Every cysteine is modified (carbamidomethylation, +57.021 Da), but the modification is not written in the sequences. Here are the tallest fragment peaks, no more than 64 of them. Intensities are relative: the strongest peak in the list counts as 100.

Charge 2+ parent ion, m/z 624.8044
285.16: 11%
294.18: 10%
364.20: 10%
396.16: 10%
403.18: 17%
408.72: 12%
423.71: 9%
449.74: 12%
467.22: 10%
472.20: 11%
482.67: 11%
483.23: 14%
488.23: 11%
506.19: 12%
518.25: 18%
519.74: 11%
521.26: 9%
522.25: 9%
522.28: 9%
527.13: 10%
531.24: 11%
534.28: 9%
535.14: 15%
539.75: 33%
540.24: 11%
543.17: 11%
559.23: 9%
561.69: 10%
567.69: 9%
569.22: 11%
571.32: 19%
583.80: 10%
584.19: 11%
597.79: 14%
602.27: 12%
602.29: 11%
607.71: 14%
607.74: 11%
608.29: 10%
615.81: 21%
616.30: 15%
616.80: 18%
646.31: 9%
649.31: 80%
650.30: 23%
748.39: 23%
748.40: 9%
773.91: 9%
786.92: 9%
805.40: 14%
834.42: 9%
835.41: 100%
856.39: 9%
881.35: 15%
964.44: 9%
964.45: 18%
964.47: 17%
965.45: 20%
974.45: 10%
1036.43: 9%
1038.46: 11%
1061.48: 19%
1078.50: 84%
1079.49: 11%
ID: GINESVDQTSAK
Certainty: 0.99
Molecular formula: C50H85N15O22 | Theoretical neutral mass: 1247.5994 Da | Mass error: -4.1 ppm | Cleavages seen: 6 of 11 | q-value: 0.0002 | From protein: DNA primase DnaG (dnaG, A0ABY6HNB0) | Position in protein: 4-15 | Protein's organism: Candidatus Lokiarchaeum | Order taken from the database: G1-I2, Q8-K12
What each peak is: y5 (534.28), y6 (649.31), y7 (748.39), y8 (835.41), y9 (964.45), y10 (1078.50), y10^2 (539.75), b3 (285.16), y10-17 (1061.48), y10-17^2 (531.24), prec-18^2 (615.81), prec-17^2 (616.30), prec-17^2 13C (616.80), y9 13C (965.45)

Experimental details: Sample: Candidatus Lokiarchaeum ossiferum. Experimental condition: material: formaldehyde-crosslinked cell lysate; treatment: anti-Lokiactin antibody pull-down; extract: immunoprecipitation, on-bead digest. The proteins had been digested by trypsin. Measurements were performed with timsTOF HT as the instrument.